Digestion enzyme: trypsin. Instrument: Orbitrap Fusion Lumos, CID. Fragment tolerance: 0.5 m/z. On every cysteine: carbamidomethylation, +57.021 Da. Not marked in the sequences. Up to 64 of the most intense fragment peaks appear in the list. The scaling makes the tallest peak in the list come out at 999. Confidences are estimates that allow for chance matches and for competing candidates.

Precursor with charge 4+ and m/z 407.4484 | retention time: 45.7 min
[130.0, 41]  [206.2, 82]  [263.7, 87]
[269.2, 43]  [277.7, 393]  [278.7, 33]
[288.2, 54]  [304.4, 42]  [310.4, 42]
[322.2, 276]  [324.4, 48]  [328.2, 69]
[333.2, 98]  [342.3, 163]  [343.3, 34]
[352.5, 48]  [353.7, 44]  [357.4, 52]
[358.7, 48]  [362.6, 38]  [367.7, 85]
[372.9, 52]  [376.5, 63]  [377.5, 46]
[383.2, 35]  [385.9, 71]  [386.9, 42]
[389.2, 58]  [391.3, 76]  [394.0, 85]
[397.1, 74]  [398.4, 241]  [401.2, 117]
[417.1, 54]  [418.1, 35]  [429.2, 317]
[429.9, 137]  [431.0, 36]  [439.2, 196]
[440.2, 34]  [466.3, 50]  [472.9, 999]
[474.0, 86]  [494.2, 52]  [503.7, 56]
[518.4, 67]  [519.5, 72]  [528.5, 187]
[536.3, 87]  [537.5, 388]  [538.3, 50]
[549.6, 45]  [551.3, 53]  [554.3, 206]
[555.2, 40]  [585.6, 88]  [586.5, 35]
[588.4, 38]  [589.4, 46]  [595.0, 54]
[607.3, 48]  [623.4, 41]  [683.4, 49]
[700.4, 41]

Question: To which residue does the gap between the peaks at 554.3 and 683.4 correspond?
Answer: Subtraction gives 129.1, which matches the residue mass of glutamate (E) (129.0).

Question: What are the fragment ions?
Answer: b_2 = 269.2, b_5²⁺ = 277.7, y_2 = 322.2, b_6²⁺ = 342.3, y_7²⁺ = 429.2, b_4 = 439.2, b_4 isotope = 440.2, y_8²⁺ = 472.9, y_4 = 494.2, y_9-H2O²⁺ = 528.5, b_5-H2O = 536.3, y_9²⁺ = 537.5, b_5 = 554.3, b_5 isotope = 555.2, y_5 = 607.3, b_6 = 683.4

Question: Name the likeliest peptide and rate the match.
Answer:
#1 MHGLDESLHLGDFR [almost certain]